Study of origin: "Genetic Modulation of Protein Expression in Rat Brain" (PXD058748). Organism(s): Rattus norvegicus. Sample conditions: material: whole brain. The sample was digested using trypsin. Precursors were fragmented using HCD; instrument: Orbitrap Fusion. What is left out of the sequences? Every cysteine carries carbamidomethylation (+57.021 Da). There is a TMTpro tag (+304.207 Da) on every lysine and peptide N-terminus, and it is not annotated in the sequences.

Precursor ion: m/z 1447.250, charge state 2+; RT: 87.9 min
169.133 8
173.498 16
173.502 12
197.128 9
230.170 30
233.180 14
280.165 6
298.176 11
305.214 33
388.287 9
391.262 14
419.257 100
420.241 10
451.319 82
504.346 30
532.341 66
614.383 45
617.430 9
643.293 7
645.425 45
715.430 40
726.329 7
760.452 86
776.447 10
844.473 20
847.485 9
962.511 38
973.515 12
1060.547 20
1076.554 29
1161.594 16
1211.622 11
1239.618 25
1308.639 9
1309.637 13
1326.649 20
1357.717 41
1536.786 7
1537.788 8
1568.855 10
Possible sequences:
* NILDSDNYSPIPVTSEETYK (prob. 99%)
PTMs: only the fixed ones | Formula: C116[13C]14H203N25[15N]4O44 | Monoisotopic mass: 2892.4890 Da | Intensity explained: 88% | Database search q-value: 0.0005 | Neutral mass: 2892.485 Da | Stretches of unproven order: P10-I11, P12-V13
Annotated peaks: y1 = 451.319 | y2 = 614.383 | y3 = 715.430 | y4 = 844.473 | y5 = 973.515 | y6 = 1060.547 | y7 = 1161.594 | y9 = 1357.717 | b1 = 419.257 | b2 = 532.341 | b3 = 645.425 | b4 = 760.452 | b5 = 847.485 | b6 = 962.511 | b7 = 1076.554 | b8 = 1239.618 | b9 = 1326.649 | b11 = 1536.786 | b9-H2O = 1308.639 | a1 = 391.262 | a2 = 504.346 | a3 = 617.430 | a8 = 1211.622 | internal PV-CO = 169.133 | internal PV = 197.128 | internal SPI-H2O = 280.165 | internal SPI = 298.176 | internal PVTSEE = 643.293 | intact tag = 305.214 | b9-H2O 13C = 1309.637 | b11 13C = 1537.788